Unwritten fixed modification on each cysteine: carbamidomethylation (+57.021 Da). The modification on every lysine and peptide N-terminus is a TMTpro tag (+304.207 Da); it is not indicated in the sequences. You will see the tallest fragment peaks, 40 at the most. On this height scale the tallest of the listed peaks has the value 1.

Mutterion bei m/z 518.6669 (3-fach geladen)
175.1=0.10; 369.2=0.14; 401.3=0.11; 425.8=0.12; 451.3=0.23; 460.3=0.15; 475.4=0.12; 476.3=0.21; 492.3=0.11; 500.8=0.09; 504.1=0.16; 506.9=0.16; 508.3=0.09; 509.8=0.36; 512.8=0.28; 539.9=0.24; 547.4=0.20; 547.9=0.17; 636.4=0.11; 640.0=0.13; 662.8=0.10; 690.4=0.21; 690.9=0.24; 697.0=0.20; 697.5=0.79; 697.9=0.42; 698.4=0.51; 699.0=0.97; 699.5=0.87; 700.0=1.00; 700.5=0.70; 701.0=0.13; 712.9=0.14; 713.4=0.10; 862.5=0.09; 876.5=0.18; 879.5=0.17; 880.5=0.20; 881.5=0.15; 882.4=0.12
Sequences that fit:
- KIVETVTR (0.90)
Molecular formula: C57[13C]14H126N14[15N]4O19
Theoretical neutral mass: 1552.9798 Da
Bond coverage: 6 of 7
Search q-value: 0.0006
From protein: 30S ribosomal protein S10 (rpsJ, A0ABY3WJH0)
Residues: 24-31
Taxon: Streptomyces formicae
Order not shown by the fragments: T5-V6
Explained peaks:
- 175.1: y1
- 369.2: b1++
- 425.8: b2++
- 475.4: b3++
- 476.3: y4
- 512.8: precursor-H2O+++
- 539.9: b4++
- 640.0: b6++
- 690.9: b7++

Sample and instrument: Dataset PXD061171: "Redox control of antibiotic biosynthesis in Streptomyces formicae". The sample was obtained from Streptomyces formicae. The sample: material: whole-cell biomass; medium: SFM agar; time: 5 days growth. Protein cleavage by trypsin. Fragmentation: CID; instrument: Orbitrap Eclipse. Low-resolution MS/MS; allow 0.5 m/z on fragment masses.